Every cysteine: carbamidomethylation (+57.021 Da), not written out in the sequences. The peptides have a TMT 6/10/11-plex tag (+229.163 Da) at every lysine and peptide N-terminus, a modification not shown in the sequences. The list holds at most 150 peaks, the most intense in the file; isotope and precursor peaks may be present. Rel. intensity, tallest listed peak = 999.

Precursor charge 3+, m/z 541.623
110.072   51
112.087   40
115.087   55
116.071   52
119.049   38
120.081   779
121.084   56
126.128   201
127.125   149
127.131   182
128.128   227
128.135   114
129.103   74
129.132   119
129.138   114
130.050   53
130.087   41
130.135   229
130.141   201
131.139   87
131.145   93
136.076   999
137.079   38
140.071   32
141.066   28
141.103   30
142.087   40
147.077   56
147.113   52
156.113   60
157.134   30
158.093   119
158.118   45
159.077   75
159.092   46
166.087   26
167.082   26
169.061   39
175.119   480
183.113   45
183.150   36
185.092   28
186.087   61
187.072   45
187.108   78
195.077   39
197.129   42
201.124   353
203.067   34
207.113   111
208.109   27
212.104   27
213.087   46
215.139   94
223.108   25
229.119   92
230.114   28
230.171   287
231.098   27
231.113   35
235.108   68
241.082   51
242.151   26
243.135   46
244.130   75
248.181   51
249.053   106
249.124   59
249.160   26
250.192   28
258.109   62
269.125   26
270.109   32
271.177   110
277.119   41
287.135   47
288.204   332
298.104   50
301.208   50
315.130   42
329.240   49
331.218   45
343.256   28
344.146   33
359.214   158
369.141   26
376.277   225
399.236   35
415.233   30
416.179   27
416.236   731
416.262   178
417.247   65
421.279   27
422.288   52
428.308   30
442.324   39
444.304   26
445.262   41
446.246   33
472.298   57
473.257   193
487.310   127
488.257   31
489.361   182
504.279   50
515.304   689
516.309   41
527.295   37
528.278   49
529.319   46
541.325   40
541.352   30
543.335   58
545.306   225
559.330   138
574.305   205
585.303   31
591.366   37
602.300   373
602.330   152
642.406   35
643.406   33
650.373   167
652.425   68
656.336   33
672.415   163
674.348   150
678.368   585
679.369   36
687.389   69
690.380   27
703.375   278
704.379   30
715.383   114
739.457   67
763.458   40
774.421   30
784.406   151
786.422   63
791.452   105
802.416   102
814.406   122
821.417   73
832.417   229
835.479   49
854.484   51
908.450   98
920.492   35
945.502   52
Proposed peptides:
1) ADVYLETGQELR, probability 0.99
Modifications: only the fixed ones
Intensity explained: 56%
Source protein: Organic cation transporter-like protein (Orct2, Q95R48)
Precursor neutral mass: 1621.847 Da
Order not shown by the fragments: none
Peak labels:
175.119 → y(1) +R
288.204 → y(2) +L
417.247 → y(3) +E
545.306 → y(4) +Q
602.330 → y(5) +G
703.375 → y(6) +T
832.417 → y(7) +E
945.502 → y(8) +L
473.257 → y(8)++
301.208 → b(1) +A
416.236 → b(2) +D
515.304 → b(3) +V
678.368 → b(4) +Y
791.452 → b(5) +L
920.492 → b(6) +E
158.093 → y(1)-NH3
271.177 → y(2)-NH3
399.236 → y(3)-H2O
527.295 → y(4)-H2O
528.278 → y(4)-NH3
585.303 → y(5)-NH3
814.406 → y(7)-H2O
487.310 → a(3)
650.373 → a(4)
763.458 → a(5)
141.066 → int. TG-H2O
159.077 → int. TG
186.087 → int. GQ
213.087 → int. ET-H2O
215.139 → int. LE-CO
230.114 → int. QE-CO
231.098 → int. ET
243.135 → int. LE
258.109 → int. QE
269.125 → int. TGQ-H2O
287.135 → int. TGQ
315.130 → int. GQE
416.179 → int. ETGQ
112.087 → imm. R-NH3
136.076 → imm. Y
230.171 → whole tag
126.128 → tag reporter
127.125 → tag reporter
127.131 → tag reporter
128.128 → tag reporter
128.135 → tag reporter
129.132 → tag reporter
129.138 → tag reporter
130.135 → tag reporter
130.141 → tag reporter
131.139 → tag reporter
131.145 → tag reporter
137.079 → imm. Y iso1
516.309 → b(3) iso1
679.369 → b(4) iso1
704.379 → y(6) iso1

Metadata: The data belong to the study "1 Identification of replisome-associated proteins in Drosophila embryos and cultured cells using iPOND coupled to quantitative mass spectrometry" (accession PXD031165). The sample analysed here came from Drosophila melanogaster. Sample details: extract: iPOND streptavidin pull-down of EdU-labelled nascent chromatin; multiplexed conditions: EdU pulse and thymidine chase replicates. Digestion enzyme: trypsin. Spectra were acquired by HCD fragmentation.